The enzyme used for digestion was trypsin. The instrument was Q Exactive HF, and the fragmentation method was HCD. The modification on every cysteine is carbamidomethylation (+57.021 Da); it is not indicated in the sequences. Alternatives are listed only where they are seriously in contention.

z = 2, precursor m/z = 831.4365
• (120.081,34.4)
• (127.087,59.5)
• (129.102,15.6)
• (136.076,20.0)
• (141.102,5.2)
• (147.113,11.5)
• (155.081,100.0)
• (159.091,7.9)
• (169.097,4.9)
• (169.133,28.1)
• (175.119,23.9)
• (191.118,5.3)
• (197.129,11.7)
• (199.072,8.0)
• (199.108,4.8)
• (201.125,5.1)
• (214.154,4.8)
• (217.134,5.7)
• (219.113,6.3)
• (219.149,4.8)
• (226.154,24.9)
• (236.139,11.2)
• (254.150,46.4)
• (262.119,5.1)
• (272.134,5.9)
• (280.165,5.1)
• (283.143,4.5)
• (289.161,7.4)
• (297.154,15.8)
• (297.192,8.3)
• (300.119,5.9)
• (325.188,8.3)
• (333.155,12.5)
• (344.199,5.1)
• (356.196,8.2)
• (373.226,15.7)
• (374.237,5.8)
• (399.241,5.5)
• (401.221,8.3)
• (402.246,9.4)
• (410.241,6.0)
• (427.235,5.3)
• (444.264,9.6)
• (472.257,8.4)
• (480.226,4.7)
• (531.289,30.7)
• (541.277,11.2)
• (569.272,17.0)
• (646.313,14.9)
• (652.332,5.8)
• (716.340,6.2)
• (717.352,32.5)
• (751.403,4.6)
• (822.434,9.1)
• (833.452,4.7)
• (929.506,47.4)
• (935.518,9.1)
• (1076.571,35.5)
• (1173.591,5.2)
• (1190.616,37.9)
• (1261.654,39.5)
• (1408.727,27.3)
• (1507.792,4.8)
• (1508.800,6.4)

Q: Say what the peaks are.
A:
155.081: b2
127.087: a2
929.506: y8
254.150: b3
1261.654: y11
1190.616: y10
1076.571: y9
120.081: immonium F
717.352: y6
531.289: y4
169.133: internal PV-CO
1408.727: y12
226.154: a3
175.119: y1
569.272: b6-NH3
373.226: a4
646.313: y5
333.155: internal FAN
197.129: internal PV
236.139: b3-H2O
402.246: y3
822.434: precursor-H2O(2+)
472.257: b5
401.221: b4
289.161: y2
1508.800: y13 iso1
219.113: internal FA
716.340: b7-NH3
272.134: y2-NH3
191.118: internal FA-CO
1173.591: y10-NH3
344.199: internal PVF
262.119: internal NF
1507.792: y13
480.226: internal FANF

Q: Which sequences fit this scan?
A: GPVFANFVLADEINR
ID confidence: 99%

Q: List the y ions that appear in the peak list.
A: y1, y2, y3, y4, y5, y6, y8, y9, y10, y11, y12 and y13.